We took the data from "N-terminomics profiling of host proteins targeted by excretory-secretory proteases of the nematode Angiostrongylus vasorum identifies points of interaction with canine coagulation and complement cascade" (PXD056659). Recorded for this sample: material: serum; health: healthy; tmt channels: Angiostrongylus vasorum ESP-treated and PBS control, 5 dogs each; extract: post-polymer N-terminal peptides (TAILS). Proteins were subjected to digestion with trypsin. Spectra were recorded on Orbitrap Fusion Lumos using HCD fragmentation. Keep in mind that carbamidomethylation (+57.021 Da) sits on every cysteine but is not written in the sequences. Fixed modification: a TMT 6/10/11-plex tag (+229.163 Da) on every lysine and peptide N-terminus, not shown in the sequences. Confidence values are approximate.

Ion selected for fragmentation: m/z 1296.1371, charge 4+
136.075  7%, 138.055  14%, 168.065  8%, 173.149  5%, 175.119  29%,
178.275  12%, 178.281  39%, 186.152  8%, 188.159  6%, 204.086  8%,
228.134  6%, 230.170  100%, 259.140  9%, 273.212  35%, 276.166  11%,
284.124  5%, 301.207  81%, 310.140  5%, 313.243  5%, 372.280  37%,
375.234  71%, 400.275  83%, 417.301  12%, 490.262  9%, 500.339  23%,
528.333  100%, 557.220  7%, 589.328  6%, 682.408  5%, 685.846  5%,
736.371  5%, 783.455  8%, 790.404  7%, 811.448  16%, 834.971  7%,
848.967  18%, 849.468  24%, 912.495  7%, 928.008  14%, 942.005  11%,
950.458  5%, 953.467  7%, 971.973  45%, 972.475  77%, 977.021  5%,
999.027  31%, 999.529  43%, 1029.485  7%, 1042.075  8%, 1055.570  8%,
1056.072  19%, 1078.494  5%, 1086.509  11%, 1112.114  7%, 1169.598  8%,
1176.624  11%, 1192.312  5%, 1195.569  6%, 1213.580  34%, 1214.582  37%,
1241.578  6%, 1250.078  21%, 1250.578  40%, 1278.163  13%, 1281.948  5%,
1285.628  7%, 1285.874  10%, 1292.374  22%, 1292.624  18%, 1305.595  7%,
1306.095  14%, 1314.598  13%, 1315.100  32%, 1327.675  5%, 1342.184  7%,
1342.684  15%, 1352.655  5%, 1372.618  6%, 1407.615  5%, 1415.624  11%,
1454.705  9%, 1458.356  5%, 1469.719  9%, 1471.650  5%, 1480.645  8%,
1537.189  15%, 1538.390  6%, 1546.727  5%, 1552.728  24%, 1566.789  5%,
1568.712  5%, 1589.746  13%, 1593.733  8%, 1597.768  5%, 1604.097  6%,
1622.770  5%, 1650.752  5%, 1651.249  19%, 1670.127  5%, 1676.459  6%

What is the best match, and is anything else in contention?
AVQPGETYTYKWNILESDEPTENDAQCLTRPYYSNVDVTR
Confidence: high, 99%
Other possibilities: nothing close

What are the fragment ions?
cleaved tag 230.170
b3 528.333
b2 400.275
b1 301.207
y16 2+ 13C 972.475
y3 375.234
y16 2+ 971.973
b13 2+ 13C 999.529
y21 2+ 13C 1250.578
y10 13C 1214.582
a2 372.280
a1 273.212
y10 1213.580
y22 2+ 13C 1315.100
b13 2+ 999.027
y1 175.119
b11 2+ 13C 849.468
a3 500.339
y21 2+ 1250.078
b14 2+ 13C 1056.072
b11 2+ 848.967
b6 811.448
b19 2+ 13C 1342.684
y22-NH3 2+ 1306.095
y22 2+ 1314.598
y18 2+ 1086.509
y2 276.166
b12 2+ 942.005
y24 2+ 1415.624
y4 490.262
y2-NH3 259.140
b14 2+ 1055.570
a6 783.455
y8 953.467
b15 2+ 1112.114
internal PTEND 557.220
immonium Y 136.075
y22-H2O 2+ 1305.595
b7 912.495
y17 2+ 1029.485
b19 2+ 1342.184
y7 790.404
internal VQ 228.134
y5 589.328
y21-NH3 2+ 1241.578
y10-H2O 1195.569
y11-NH3 1352.655
y13-NH3 1566.789
b5 682.408
internal PGE 284.124
y25-NH3 2+ 1471.650